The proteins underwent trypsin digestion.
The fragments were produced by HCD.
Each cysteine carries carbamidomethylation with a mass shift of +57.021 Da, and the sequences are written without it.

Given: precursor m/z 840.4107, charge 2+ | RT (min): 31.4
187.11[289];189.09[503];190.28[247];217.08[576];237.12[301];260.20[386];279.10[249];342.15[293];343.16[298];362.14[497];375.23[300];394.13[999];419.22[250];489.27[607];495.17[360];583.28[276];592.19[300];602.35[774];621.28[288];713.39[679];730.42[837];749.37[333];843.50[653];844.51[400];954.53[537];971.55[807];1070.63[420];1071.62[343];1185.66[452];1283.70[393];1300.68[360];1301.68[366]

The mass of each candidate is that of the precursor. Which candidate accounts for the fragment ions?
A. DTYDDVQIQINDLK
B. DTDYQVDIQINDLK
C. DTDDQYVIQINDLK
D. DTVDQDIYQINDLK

A, DTYDDVQIQINDLK.

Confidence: firm
Peak labels:
260.20: y2
375.23: y3
489.27: y4
602.35: y5
730.42: y6
843.50: y7
971.55: y8
1070.63: y9
1185.66: y10
1300.68: y11
217.08: b2
495.17: b4
713.39: y6-NH3
954.53: y8-NH3
362.14: b3-H2O
592.19: b5-H2O
189.09: a2
279.10: YD internal
343.16: DVQ internal
394.13: YDD internal
1301.68: y11 13C